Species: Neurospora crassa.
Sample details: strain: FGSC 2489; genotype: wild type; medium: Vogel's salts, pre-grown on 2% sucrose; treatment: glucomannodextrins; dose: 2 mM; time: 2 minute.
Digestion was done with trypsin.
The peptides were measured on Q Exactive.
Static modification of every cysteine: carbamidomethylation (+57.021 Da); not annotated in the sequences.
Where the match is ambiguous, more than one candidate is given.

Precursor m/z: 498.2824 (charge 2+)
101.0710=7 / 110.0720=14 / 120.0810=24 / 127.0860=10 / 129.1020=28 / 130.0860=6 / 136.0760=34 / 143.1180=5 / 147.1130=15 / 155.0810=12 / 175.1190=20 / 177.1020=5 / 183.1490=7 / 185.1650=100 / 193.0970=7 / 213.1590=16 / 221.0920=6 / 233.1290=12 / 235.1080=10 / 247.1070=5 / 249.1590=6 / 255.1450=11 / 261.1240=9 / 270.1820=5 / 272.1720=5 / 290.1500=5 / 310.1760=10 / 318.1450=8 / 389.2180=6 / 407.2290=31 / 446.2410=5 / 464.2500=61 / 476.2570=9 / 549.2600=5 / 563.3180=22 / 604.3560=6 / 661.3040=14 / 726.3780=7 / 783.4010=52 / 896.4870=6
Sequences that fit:
* VIGYVGPYK (0.99)
Molecular formula: C49H74N10O12; Calculated monoisotopic mass: 994.5488 Da; Error: +1.5 ppm; Bonds covered: 8 of 8; Residues the ladder does not order: none
Annotation:
- 147.1130: y1+
- 310.1760: y2+
- 407.2290: y3+
- 464.2500: y4+
- 563.3180: y5+
- 726.3780: y6+
- 783.4010: y7+
- 896.4870: y8+
- 213.1590: b2+
- 270.1820: b3+
- 129.1020: y1-H2O+
- 130.0860: y1-NH3+
- 389.2180: y3-H2O+
- 446.2410: y4-H2O+
- 185.1650: a2+
- 127.0860: int(GP-CO)
- 155.0810: int(GP)
- 193.0970: int(GY-CO)
- 221.0920: int(GY)
- 233.1290: int(PY-CO)
- 261.1240: int(PY)
- 318.1450: int(GPY)
- 136.0760: imm(Y)